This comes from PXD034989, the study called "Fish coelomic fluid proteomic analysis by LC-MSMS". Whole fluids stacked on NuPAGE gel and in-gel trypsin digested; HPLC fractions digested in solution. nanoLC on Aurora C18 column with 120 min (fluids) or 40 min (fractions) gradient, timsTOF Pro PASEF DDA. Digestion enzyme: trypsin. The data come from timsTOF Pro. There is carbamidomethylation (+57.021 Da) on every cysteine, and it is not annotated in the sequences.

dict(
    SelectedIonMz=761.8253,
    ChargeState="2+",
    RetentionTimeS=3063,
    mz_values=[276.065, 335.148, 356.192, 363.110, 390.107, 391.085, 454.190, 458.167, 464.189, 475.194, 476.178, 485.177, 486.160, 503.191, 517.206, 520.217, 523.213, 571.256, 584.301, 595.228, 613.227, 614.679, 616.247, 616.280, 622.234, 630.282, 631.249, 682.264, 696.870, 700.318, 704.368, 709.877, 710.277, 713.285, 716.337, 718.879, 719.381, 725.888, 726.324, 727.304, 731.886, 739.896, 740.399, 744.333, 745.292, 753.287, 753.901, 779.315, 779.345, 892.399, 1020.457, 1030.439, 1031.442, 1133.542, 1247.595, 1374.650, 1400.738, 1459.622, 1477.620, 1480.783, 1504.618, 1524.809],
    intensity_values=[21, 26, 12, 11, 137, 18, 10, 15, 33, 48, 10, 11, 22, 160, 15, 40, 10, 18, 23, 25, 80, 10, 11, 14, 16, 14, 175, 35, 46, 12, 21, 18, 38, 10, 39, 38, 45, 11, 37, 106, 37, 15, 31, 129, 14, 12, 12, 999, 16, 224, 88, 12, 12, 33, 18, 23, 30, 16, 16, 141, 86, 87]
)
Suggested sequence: CDNLQIPSMECR
Estimated probability: 99%
Modifications: only the fixed ones
Molecular formula: C59H99N19O22S3
Monoisotopic mass: 1521.6374 Da
Precursor error: -0.9 ppm
Measured neutral mass: 1521.636 Da
Peak annotations:
y2+ 335.15
y3+ 464.19
y4+ 595.23
y5+ 682.26
y6+ 779.32
y7+ 892.40
y8+ 1020.46
y9+ 1133.54
y10+ 1247.60
b2+ 276.07
b3+ 390.11
b4+ 503.19
b5+ 631.25
b6+ 744.33
b4-H2O+ 485.18
b4-NH3+ 486.16
b6-H2O+ 726.32
b6-NH3+ 727.30
a4+ 475.19
a6+ 716.34
internal NLQ 356.19